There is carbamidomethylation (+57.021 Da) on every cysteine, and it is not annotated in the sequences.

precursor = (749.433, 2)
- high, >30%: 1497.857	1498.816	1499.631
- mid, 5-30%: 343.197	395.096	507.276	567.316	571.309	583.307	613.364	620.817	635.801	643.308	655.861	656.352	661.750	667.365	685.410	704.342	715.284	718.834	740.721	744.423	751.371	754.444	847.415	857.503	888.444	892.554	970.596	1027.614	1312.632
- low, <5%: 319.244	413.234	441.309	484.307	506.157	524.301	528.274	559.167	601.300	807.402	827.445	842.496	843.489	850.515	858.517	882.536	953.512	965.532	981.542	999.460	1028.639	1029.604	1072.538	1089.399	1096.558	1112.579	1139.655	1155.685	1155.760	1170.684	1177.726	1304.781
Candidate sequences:
1) AGK[hydroxyisobutyryl]QGLLGINIAEK [about even, 40%]
2) none of these [about even, 60%]
Assigned peaks: 1497.857 [parent], 754.444 [b7], 685.410 [y12²⁺], 744.423 [y7], 343.197 [b3], 857.503 [y8], 1027.614 [y10], 970.596 [y9], 667.365 [b13-H2O²⁺], 528.274 [b5], 1155.685 [y11]

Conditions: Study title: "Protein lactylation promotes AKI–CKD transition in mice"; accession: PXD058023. Species: Mus musculus. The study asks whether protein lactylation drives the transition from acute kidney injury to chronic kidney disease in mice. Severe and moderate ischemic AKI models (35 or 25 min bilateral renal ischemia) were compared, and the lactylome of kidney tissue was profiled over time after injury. Experimental condition: material: kidney. The protease here was trypsin. These spectra were measured on timsTOF Pro. Fragment peaks have been charge-reduced to 1+ wherever their charge could be determined.